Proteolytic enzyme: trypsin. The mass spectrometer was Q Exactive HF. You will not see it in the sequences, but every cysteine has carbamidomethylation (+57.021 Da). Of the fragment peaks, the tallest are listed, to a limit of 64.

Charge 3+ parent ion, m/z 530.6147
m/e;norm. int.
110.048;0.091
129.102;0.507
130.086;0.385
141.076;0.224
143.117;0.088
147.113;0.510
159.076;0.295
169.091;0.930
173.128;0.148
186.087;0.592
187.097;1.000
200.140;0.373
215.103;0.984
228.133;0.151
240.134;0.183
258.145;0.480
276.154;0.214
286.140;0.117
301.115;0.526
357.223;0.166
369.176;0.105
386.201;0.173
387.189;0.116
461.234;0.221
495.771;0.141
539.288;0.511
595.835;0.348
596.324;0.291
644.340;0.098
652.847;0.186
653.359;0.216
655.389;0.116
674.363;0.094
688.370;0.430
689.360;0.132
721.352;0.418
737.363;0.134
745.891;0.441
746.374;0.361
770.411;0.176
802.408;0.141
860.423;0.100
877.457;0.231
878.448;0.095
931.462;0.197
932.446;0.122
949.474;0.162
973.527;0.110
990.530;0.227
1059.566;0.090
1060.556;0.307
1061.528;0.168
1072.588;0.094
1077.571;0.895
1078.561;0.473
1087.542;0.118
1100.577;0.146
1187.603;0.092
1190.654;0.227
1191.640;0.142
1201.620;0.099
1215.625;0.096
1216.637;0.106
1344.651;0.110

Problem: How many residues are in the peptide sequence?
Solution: Peptide length = 14 residues.

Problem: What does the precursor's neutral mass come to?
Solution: The neutral mass is 1588.822 Da, from (m/z − 1.00728) × 3.

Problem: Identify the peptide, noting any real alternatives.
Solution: VDANISLRPYGQEK
P(correct): 99%
Competing matches: none

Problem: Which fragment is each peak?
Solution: 129.102 y1-18 | 130.086 y1-17 | 147.113 y1 | 186.087 int. AN | 200.140 int. NI-28 | 215.103 b2 | 228.133 int. NI | 258.145 a3 | 276.154 y2 | 286.140 b3 | 301.115 int. DAN | 357.223 int. SLR | 386.201 y3-18 | 387.189 y3-17 | 461.234 y4 | 495.771 y8^2 | 539.288 y9^2 | 595.835 y10^2 | 644.340 y11-17^2 | 652.847 y11^2 | 688.370 y12^2 | 721.352 y6 | 737.363 y13-17^2 | 745.891 y13^2 | 860.423 y7-17 | 877.457 y7 | 990.530 y8 | 1059.566 y9-18 | 1060.556 y9-17 | 1077.571 y9 | 1190.654 y10

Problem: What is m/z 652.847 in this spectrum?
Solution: m/z: 652.847 | Ion: y11^2 | Description: the last 11 residues (NISLRPYGQEK), charge 2+